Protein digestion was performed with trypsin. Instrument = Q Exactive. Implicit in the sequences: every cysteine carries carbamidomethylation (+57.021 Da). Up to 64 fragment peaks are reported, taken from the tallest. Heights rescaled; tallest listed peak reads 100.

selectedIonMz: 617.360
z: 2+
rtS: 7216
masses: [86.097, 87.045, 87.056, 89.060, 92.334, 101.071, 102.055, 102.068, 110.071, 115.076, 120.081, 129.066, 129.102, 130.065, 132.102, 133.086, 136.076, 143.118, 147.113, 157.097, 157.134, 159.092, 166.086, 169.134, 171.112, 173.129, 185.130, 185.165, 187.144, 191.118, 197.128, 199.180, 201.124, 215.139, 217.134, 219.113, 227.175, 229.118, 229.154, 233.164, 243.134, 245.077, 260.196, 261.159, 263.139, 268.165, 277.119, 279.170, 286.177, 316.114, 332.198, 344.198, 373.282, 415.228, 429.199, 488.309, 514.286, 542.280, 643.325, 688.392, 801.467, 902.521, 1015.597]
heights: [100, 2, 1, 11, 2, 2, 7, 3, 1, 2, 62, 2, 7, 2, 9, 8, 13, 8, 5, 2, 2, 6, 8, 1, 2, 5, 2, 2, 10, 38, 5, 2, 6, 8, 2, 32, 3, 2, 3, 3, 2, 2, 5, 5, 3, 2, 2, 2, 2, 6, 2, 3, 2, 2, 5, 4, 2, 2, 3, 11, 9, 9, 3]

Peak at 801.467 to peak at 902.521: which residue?
Taking the difference yields 101.054, in agreement with threonine (T), residue mass 101.048.

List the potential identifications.
AFLTLAEDILK
Match confidence: almost certain, 99%

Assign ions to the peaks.
86.097 → imm L/I
102.055 → imm E
120.081 → imm F
129.102 → y1-H2O
147.113 → y1
157.134 → internal-LA-CO
185.130 → internal-LA
187.144 → internal-LT-CO
191.118 → a2
197.128 → internal-LT-H2O
199.180 → internal-IL-CO
201.124 → internal-DI-CO
215.139 → internal-LT
219.113 → b2
227.175 → internal-IL
229.118 → internal-DI
233.164 → internal-FL-CO
245.077 → internal-ED
260.196 → y2
261.159 → internal-FL
268.165 → internal-TLA-H2O
286.177 → internal-TLA
316.114 → internal-AED
332.198 → b3
373.282 → y3
415.228 → b4-H2O
429.199 → internal-LAED
488.309 → y4
688.392 → y6
801.467 → y7
902.521 → y8
1015.597 → y9

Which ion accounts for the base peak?
The peak at m/z 86.097 is the ion imm L/I, which here means the immonium ion of leucine or isoleucine.

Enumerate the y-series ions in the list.
y1, y2, y3, y4, y6, y7, y8 and y9.

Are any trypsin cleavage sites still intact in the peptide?
No, none.

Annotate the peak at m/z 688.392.
The peak at m/z 688.392 is the ion y6, which here means the last 6 residues (AEDILK), charge 1+.